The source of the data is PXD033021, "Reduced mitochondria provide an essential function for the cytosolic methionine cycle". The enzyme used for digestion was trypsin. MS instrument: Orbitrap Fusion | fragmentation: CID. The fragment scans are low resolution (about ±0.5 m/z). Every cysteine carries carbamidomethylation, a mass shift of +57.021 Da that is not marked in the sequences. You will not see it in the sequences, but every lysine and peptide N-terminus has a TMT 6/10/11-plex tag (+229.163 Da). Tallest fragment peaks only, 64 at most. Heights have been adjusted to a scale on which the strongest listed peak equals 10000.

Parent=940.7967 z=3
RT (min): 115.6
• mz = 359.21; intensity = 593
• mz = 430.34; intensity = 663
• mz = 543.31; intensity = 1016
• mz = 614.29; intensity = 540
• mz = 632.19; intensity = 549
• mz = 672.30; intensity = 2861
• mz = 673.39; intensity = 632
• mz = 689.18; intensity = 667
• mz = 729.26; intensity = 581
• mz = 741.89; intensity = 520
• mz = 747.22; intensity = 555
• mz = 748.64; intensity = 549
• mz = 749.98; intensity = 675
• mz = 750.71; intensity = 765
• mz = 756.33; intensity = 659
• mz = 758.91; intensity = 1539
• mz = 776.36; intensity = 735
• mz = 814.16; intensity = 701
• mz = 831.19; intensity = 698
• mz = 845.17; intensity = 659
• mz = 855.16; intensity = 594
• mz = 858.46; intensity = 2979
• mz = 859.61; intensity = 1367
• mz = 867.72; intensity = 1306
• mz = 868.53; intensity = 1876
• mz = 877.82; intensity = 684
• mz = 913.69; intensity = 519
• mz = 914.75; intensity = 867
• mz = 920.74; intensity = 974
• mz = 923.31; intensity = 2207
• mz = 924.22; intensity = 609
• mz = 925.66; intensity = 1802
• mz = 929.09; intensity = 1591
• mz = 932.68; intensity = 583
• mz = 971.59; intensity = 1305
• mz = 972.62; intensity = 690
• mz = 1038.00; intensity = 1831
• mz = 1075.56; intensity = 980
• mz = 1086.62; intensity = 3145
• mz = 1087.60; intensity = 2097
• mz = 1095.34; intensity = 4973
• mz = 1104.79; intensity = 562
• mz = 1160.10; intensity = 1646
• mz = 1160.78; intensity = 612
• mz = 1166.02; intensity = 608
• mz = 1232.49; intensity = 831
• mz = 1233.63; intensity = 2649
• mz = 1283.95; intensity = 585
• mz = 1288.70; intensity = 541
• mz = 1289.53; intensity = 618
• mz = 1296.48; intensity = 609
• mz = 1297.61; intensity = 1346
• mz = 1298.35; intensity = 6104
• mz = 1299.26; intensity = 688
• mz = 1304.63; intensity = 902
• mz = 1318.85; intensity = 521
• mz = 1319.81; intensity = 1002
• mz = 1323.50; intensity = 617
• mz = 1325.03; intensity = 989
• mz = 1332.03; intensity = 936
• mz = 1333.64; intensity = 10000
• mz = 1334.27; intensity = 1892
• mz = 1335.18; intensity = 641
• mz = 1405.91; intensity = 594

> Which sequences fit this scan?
{"EAIEWLDSNQTAEKDEFEAH": 0.99}

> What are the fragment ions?
359.21 = b1; 430.34 = b2; 543.31 = b3; 614.29 = y5-H2O; 632.19 = y5; 672.30 = b4; 673.39 = b4 M+1; 729.26 = y6-H2O; 747.22 = y6; 749.98 = b11-H2O^2; 858.46 = b5; 859.61 = b5 M+1; 867.72 = y13^2; 925.66 = y14^2; 971.59 = b6; 972.62 = b6 M+1; 1038.00 = b14^2; 1086.62 = b7; 1087.60 = b7 M+1; 1095.34 = b15^2; 1233.63 = y8; 1288.70 = b18-H2O^2; 1297.61 = b18^2; 1304.63 = y9; 1333.64 = b19^2

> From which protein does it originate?
Luminal-binding protein 4 (PAPYR_3039, A0ABQ8UTB7), residues 706 to 725.

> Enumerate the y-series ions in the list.
y5, y6, y8, y9, y13 and y14.